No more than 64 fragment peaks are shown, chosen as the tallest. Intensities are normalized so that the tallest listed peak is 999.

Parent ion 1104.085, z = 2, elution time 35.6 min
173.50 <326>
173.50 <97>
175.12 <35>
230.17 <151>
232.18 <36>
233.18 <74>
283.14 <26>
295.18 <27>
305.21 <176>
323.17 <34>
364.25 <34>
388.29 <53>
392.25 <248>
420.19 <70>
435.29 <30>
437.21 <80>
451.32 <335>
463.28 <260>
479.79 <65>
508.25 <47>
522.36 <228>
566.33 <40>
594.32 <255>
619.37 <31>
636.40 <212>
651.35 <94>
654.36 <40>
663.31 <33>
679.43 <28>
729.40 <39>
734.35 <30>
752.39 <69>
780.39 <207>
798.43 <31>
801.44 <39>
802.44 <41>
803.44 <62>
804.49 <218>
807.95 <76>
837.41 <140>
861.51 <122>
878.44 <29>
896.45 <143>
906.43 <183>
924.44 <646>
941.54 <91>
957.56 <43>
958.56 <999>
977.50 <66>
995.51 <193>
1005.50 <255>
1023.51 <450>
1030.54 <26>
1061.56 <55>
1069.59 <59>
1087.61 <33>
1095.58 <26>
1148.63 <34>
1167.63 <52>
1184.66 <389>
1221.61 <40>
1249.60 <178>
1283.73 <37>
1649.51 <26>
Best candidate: (+304.21)-SAMGEGSVPEPGPANAK(+304.21)
ID confidence: very strong
Share of listed intensity explained: 80%
Bond coverage: 15 of 16
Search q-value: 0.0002
Organism: Rattus norvegicus
Observed mass: 2206.155 Da
Order taken from the database: P13-A14
Peak assignments:
451.32	y1
522.36	y2
636.40	y3
804.49	y5
861.51	y6
958.56	y7
1087.61	y8
1184.66	y9
1283.73	y10
392.25	b1
463.28	b2
594.32	b3
651.35	b4
780.39	b5
837.41	b6
924.44	b7
1023.51	b8
1249.60	b10
619.37	y3-17
941.54	y7-17
1069.59	y8-18
1167.63	y9-17
906.43	b7-18
1005.50	b8-18
364.25	a1
435.29	a2
566.33	a3
752.39	a5
896.45	a7
995.51	a8
1221.61	a10
1095.58	precursor-17^2+
283.14	int(PAN)
323.17	int(PGPA)
437.21	int(PGPAN)
508.25	int(PGPANA)
305.21	intact tag

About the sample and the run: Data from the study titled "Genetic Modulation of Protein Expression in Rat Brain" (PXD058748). The sample was taken from Rattus norvegicus. Recorded for this sample: material: whole brain. The protein sample was treated with trypsin for digestion. The mass spectrometer used was Orbitrap Fusion, with HCD as the fragmentation method.